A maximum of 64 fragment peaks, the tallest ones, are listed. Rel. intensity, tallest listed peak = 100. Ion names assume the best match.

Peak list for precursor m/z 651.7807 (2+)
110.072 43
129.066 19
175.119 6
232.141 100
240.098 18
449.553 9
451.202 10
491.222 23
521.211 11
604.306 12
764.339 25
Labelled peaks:
y1	175.12
y2	232.14
y5	491.22
y6	604.31
y7	764.34
y8++	451.20
b2-H2O	240.10
b5-H2O	521.21
H immonium	110.07
Interpretation: EQGSHC[Carbamidomethyl]ISGN[Deamidated]GR [very high]
Monoisotopic mass: 1301.5419 Da; Explained intensity: 90%; Backbone bonds with an ion: 6 of 11; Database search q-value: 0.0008; Organism: Equus caballus; Precursor neutral mass: 1301.547 Da

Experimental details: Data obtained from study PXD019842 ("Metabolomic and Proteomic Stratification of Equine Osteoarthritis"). Organism(s): Equus caballus. Recorded for this sample: material: synovial fluid; extract: native (no depletion). For digestion, trypsin was used. MS instrument: Q Exactive.